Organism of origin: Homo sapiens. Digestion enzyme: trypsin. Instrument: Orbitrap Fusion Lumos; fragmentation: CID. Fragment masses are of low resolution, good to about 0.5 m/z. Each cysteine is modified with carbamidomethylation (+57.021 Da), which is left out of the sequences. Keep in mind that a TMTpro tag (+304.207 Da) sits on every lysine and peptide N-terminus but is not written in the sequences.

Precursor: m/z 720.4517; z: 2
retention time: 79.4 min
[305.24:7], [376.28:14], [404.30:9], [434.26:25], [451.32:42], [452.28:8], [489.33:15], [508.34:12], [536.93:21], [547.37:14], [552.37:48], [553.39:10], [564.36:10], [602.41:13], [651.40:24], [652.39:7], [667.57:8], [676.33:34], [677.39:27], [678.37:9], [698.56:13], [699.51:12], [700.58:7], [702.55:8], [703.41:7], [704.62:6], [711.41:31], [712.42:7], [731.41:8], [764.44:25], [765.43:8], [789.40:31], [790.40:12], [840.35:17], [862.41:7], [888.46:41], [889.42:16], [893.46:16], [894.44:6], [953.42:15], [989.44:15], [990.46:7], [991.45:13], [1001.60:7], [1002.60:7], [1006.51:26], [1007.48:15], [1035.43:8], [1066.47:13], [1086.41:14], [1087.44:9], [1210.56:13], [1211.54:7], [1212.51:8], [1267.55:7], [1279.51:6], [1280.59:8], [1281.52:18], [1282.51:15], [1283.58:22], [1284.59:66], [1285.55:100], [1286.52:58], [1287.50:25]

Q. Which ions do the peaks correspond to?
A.
- 434.26: b1 or y1-NH3
- 451.32: y1
- 452.28: y1 isotope
- 547.37: b2
- 552.37: y2
- 553.39: y2 isotope
- 651.40: y3
- 652.39: y3 isotope
- 676.33: b3
- 711.41: parent-H2O++
- 764.44: y4
- 765.43: y4 isotope
- 789.40: b4
- 790.40: b4 isotope
- 888.46: b5
- 889.42: b5 isotope
- 893.46: y5
- 894.44: y5 isotope
- 989.44: b6
- 990.46: b6 isotope
- 1006.51: y6
- 1007.48: y6 isotope

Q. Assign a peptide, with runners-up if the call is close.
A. ELELVTK (99%)

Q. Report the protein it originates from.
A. Beta-hexosaminidase subunit alpha (HEXA, P06865), residues 403 to 409.

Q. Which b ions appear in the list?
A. b2, b3, b4, b5 and b6.